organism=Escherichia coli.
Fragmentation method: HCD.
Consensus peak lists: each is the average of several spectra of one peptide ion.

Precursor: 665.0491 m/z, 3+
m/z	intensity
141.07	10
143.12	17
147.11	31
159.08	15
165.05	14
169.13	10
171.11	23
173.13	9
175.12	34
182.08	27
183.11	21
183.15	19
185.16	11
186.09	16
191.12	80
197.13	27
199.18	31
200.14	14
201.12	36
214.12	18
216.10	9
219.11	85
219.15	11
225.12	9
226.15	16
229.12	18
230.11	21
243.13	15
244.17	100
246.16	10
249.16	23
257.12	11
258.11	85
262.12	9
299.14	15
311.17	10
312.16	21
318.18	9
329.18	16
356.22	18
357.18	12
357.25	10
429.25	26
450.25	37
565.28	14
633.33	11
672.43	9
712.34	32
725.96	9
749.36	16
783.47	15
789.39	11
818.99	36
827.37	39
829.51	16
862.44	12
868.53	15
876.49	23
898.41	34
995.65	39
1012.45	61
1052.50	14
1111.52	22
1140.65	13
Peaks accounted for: y1 +K = 147.11; y2 +P = 244.17; y3 +L = 357.25; y6 +TTL = 672.43; y9 +PLI = 995.65; y14²⁺ = 725.96; y15²⁺ +D = 783.47; y16²⁺ +A = 818.99; y17²⁺ +V = 868.53; b3 +AGE = 258.11; b4 +V = 357.18; y2-H2O = 226.15; a3 = 230.11; a4 = 329.18; int(AAA) = 214.12; int(NAA) = 257.12
First choice: AGEVADNAAAKPLITTLLPK 90%
Chemical formula: C89H153N23O28; Calculated mass: 1992.1255 Da; Matched intensity: 30%; Backbone bonds with an ion: 9 of 19; Residues the ladder does not order: A1-E3, N7-K11, P12-I14, T15-L17